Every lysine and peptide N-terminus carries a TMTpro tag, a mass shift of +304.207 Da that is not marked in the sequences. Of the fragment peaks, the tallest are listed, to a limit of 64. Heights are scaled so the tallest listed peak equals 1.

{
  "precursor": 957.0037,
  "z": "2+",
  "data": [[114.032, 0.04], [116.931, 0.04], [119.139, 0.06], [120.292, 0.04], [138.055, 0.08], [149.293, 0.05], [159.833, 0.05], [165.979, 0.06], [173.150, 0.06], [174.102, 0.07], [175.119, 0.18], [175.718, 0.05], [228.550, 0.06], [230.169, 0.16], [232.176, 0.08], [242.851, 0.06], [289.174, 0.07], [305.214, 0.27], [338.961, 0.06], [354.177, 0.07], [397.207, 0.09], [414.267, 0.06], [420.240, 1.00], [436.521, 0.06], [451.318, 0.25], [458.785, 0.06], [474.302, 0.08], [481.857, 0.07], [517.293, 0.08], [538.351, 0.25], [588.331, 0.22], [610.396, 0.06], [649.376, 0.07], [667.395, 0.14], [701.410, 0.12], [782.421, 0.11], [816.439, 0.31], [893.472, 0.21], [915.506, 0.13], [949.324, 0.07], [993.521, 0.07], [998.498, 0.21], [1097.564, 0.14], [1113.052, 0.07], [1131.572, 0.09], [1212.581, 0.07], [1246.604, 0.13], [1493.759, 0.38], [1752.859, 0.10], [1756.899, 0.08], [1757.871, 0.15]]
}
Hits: {"DPALDVSEDESK": "99%"}
Modifications: only the fixed ones
Elemental formula: C69[13C]14H135N15[15N]4O31
Calculated monoisotopic mass: 1911.9922 Da
Bonds covered: 10 of 11
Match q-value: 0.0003
From protein: Versican core protein (Vcan, Q62059)
Observed mass: 1911.993 Da
Interpreted peaks: b1 = 420.24 | y11 = 1493.76 | b5 = 816.44 | whole tag = 305.21 | y1 = 451.32 | y2 = 538.35 | b3 = 588.33 | y6 = 998.50 | y3 = 667.40 | y7 = 1097.56 | b6 = 915.51 | b9 = 1246.60 | b4 = 701.41 | y4 = 782.42 | int(PALD) = 397.21 | b8 = 1131.57 | b2 = 517.29 | y3-H2O = 649.38 | y8 = 1212.58

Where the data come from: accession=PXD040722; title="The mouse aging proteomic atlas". Sample from Mus musculus. Recorded for this sample: strain: C57BL/6J; genotype: wild type; mixed in run: ages 6, 15, 24 and 30 months. Digestion enzyme: trypsin. Spectra from Orbitrap Fusion Lumos.